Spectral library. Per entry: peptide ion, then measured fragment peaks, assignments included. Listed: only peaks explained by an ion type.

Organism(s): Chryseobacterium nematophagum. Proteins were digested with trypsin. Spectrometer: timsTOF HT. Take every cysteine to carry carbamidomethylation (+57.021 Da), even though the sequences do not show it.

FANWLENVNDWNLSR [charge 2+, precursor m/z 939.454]
- 262.15:8 y2
- 333.15:5 b3
- 375.24:8 y3
- 489.28:5 y4
- 491.24:21 a4
- 501.22:7 b4-H2O
- 519.24:23 b4
- 543.26:11 int(NWLE)
- 615.29:14 b5-NH3
- 632.32:29 b5
- 675.36:26 y5
- 743.36:13 b6-H2O
- 761.35:7 b6
- 772.38:9 y6-H2O
- 790.38:6 y6
- 830.39:19 y13++
- 858.37:11 b7-NH3
- 875.40:7 b7
- 887.38:6 y7-NH3
- 904.43:55 y7
- 957.46:6 b8-NH3
- 974.47:12 b8
- 1003.49:16 y8
- 1088.53:6 b9
- 1100.52:7 y9-NH3
- 1117.54:19 y9
- 1229.56:7 y10-NH3
- 1246.58:36 y10
- 1359.66:21 y11
- 1877.89:100 p
Reliability: 99%

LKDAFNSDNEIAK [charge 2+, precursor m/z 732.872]
- 225.16:9 b2-NH3
- 331.23:12 y3
- 334.14:9 int(DAF)
- 428.24:13 b4
- 460.28:10 y4
- 462.23:14 int(KDAF)
- 574.32:45 y5
- 667.81:8 y12-NH3++
- 676.33:51 y12++
- 689.35:7 y6
- 689.36:25 b6
- 776.38:45 b7
- 873.41:12 b8-H2O
- 890.42:43 y8
- 1005.46:10 b9
- 1037.49:50 y9
- 1134.51:26 b10
- 1205.54:7 y11-H2O
- 1223.55:100 y11
Reliability: 99%

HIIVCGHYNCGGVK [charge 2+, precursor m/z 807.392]
- 251.15:1 b2
- 364.24:3 b3
- 463.30:1 b4
- 634.30:2 y6
- 734.33:3 b13++
- 797.37:5 y7
- 991.44:3 y9
- 1151.47:5 y10
- 1250.54:3 y11
- 1363.62:13 y12
- 1368.59:2 b12
- 1476.71:4 y13
- 1613.77:100 p
Reliability: 99%